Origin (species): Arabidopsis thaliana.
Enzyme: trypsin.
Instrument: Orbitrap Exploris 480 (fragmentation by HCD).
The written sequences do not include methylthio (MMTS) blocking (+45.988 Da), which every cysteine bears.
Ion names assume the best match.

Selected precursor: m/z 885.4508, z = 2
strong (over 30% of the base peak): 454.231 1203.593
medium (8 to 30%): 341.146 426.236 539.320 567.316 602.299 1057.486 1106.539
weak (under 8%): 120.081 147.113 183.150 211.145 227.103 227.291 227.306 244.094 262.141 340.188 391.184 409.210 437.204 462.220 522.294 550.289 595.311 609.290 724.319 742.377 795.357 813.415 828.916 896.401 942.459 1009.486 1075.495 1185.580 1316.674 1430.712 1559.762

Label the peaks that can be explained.
147.113 -> y1 +K, 262.141 -> y2 +D, 391.184 -> y3 +E, 462.220 -> y4 +A, 609.290 -> y5 +F, 724.319 -> y6 +D, 795.357 -> y7 +A, 896.401 -> y8 +T, 1009.486 -> y9 +L, 1106.539 -> y10 +P, 1203.593 -> y11 +P, 602.299 -> y11^2, 1316.674 -> y12 +L, 1430.712 -> y13 +N, 1559.762 -> y14 +E, 828.916 -> y15^2 +P, 211.145 -> b2 +IP, 340.188 -> b3 +E, 454.231 -> b4 +N, 567.316 -> b5 +L, 1185.580 -> y11-H2O, 437.204 -> b4-NH3, 550.289 -> b5-NH3, 183.150 -> a2, 426.236 -> a4, 539.320 -> a5, 227.103 -> PE internal, 244.094 -> EN internal, 341.146 -> PEN internal, 595.311 -> PPLTAD internal, 120.081 -> F immonium

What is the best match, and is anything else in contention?
1. IPENLPPLTADFAEDK [secure, 99%]

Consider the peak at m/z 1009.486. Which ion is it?
The ion y9 gives the peak at m/z 1009.486; it corresponds to the last 9 residues (LTADFAEDK), charge 1+.

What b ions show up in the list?
b2, b3, b4 and b5.

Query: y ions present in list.
y1, y2, y3, y4, y5, y6, y7, y8, y9, y10, y11, y12, y13, y14 and y15.